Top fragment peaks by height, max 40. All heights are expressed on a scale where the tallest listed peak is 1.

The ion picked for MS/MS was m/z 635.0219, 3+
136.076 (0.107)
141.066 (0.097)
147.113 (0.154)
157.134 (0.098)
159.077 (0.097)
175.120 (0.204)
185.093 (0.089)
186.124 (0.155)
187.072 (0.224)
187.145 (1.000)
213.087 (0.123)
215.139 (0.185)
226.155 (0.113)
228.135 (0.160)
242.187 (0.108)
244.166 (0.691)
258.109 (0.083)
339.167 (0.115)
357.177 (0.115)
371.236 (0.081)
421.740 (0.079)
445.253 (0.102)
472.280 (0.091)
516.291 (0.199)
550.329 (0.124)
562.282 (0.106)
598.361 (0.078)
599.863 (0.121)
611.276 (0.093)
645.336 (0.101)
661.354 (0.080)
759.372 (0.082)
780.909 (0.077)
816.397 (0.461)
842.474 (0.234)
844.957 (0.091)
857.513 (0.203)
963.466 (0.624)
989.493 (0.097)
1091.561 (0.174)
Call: TLKELNLKFGNEAQAAR
Assignment confidence: 0.99
Alternative assignments: none in contention
Modifications: none
Chemical formula: C83H139N25O26
Mass error: +6.1 ppm
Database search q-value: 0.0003
Precursor neutral mass: 1902.044 Da
Order not shown by the fragments: T1-L2, L5-L7, Q14-A16
Fragment assignments:
175.12 y(1) +R
445.25 y(4) +QAA
516.29 y(5) +A
645.34 y(6) +E
759.37 y(7) +N
816.40 y(8) +G
963.47 y(9) +F
1091.56 y(10) +K
780.91 y(14)++
844.96 y(15)++ +K
215.14 b(2) +TL
472.28 b(4) +KE
187.15 a(2)
228.14 int LN
242.19 int LK
339.17 int ELN-H2O
357.18 int ELN

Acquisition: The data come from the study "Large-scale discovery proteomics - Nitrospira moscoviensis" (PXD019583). This sample is of Nitrospira moscoviensis origin. Sample conditions: strain: M-1; genome: NZ_CP011801.1; material: cells; medium: NOB mineral salts medium with nitrite; setting: membrane bioreactor, steady state; extract: membrane protein fraction (DDM solubilised). The digestion used trypsin. Which instrument? Q Exactive.